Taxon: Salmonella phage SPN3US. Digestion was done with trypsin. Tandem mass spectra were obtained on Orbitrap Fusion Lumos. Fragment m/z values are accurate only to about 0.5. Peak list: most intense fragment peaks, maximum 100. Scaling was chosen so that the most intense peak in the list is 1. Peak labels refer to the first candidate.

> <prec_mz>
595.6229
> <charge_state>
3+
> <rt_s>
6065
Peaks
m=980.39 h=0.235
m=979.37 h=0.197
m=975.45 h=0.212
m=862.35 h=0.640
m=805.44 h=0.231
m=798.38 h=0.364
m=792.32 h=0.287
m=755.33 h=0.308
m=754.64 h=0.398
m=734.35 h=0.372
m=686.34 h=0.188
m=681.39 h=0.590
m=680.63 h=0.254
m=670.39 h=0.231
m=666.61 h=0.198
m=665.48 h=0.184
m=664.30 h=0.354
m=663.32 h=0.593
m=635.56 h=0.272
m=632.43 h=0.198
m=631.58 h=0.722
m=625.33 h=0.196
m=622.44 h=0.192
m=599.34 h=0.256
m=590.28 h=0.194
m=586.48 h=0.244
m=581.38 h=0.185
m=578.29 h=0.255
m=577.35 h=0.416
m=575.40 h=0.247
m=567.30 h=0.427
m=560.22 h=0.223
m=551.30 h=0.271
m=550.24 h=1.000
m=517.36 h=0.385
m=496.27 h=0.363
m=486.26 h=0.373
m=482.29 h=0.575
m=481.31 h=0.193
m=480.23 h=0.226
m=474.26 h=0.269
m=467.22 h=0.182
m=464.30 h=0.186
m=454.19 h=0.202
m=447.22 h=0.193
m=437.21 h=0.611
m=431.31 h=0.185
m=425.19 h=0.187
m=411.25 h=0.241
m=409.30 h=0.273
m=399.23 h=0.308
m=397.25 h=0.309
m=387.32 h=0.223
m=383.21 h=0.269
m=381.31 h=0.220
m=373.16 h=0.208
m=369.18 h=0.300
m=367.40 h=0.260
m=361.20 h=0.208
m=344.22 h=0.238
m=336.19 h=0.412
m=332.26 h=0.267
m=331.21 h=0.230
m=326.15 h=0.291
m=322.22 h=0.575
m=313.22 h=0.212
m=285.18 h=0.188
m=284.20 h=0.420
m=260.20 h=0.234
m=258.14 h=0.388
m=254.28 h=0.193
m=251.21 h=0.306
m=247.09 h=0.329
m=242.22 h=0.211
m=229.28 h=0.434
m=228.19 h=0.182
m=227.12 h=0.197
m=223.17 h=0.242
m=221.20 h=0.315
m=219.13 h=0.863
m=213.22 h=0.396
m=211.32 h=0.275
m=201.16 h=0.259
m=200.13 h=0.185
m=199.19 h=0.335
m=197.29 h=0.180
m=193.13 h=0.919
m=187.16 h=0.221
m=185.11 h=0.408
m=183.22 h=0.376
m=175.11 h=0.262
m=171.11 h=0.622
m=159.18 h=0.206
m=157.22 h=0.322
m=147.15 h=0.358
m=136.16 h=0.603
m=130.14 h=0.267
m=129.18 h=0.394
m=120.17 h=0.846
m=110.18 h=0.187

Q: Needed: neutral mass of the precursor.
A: 1783.847 Da [(m/z − 1.00728) × 3].

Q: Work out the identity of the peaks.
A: y1 +R = 175.11 | y2 +M[Oxidation] = 322.22 | y3 +D = 437.21 | y4 +L = 550.24 | y5 +L = 663.32 | y6 +A = 734.35 | y7 +A = 805.44 | y8 +G = 862.35 | y9 +L = 975.45 | b2 +GY = 221.20 | b3 +D = 336.19 | b4 +M = 467.22 | b9 = 980.39 | b7-H2O = 792.32 | b10-H2O²⁺ = 517.36 | a2 = 193.13 | immonium Y = 136.16 | y4 isotope = 551.30

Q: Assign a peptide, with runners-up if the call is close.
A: {"GYDMTELLGAALLDM[Oxidation]R": "99%"}

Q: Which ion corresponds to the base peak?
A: m/z 550.24, ion y4, the last 4 residues (LDMR), charge 1+.